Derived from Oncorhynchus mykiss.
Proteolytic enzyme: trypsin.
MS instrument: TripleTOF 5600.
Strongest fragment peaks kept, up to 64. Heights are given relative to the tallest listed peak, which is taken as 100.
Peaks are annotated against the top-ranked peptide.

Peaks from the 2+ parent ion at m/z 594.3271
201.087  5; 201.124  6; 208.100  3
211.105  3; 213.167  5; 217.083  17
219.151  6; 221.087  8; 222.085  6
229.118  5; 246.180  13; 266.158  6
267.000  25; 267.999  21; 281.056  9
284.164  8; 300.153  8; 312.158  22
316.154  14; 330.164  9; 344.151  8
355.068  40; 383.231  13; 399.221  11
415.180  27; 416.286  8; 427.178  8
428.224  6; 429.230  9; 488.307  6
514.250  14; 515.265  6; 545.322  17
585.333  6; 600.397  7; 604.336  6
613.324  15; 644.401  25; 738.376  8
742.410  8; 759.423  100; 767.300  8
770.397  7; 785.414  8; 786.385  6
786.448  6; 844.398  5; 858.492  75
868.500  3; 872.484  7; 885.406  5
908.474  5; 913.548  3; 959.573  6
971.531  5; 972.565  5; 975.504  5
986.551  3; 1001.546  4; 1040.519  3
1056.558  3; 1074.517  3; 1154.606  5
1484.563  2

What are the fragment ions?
{"246.180": "y(2) +VK", "416.286": "y(4) +AV", "545.322": "y(5) +E", "644.401": "y(6) +V", "759.423": "y(7) +D", "858.492": "y(8) +V", "217.083": "b(2) +ES", "330.164": "b(3) +I", "429.230": "b(4) +V", "742.410": "y(7)-NH3", "312.158": "b(3)-H2O", "585.333": "p-H2O^2", "201.087": "EA internal", "201.124": "SI internal", "229.118": "VE internal", "300.153": "VEA internal", "399.221": "VEAV internal", "415.180": "DVEA internal"}

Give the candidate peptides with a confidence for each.
ESIVDVEAVVK
Confidence in the match: 99%

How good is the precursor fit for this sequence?
Compared with the calculated m/z (594.3295), the error amounts to -4.1 ppm.

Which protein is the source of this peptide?
Aspartate--tRNA ligase, cytoplasmic (A0A8C7TPU0), residues 141 to 151 (not unique: other genes encoding it, 5).

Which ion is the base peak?
m/z 759.423 is due to y(7), that is, the last 7 residues (DVEAVVK), charge 1+.

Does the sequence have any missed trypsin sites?
There are none.